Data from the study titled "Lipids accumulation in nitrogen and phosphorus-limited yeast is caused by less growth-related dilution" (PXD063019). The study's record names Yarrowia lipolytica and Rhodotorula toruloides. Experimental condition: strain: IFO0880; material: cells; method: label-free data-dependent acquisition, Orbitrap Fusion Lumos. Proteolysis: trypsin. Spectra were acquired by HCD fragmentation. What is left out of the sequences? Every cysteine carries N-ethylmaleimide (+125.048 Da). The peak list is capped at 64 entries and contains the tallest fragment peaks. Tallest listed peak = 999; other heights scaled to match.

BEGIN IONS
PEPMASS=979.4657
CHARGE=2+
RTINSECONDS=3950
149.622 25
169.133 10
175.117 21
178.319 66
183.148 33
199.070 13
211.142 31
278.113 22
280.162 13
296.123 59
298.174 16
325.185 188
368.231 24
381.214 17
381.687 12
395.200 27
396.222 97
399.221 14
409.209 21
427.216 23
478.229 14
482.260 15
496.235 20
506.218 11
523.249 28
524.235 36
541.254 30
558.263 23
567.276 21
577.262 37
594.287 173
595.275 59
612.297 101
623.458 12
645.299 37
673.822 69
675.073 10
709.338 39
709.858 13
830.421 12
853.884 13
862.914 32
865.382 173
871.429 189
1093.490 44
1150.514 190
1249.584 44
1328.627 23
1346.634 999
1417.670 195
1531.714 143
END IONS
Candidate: ESPLNAPVGIDGYSYGYR
Conf.: very strong
Mods: none
Chemical formula: C88H128N22O29
Precursor error: -2.5 ppm
Bond coverage: 12 of 17
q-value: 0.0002
Order not fixed by the main ion series: E1-S2, P3-L4, I10-D11, G12-Y13, G16-Y17
Fragment ions:
m/z 175.12: y1
m/z 183.15: int PL-CO
m/z 199.07: b2-H2O
m/z 211.14: int PL
m/z 296.12: b3-H2O
m/z 298.17: int SPL
m/z 325.19: int PLN
m/z 395.20: y3
m/z 396.22: int PLNA
m/z 399.22: a4
m/z 409.21: b4-H2O
m/z 427.22: b4
m/z 482.26: int PVGID
m/z 523.25: b5-H2O
m/z 524.24: b5-NH3
m/z 541.25: b5
m/z 558.26: y4
m/z 594.29: b6-H2O
m/z 595.28: b6-NH3
m/z 612.30: b6
m/z 645.30: y5
m/z 673.82: y12++
m/z 862.91: y16-NH3++
m/z 865.38: y7
m/z 871.43: y16++
m/z 1093.49: y9
m/z 1150.51: y10
m/z 1249.58: y11
m/z 1328.63: y12-H2O
m/z 1346.63: y12
m/z 1417.67: y13
m/z 1531.71: y14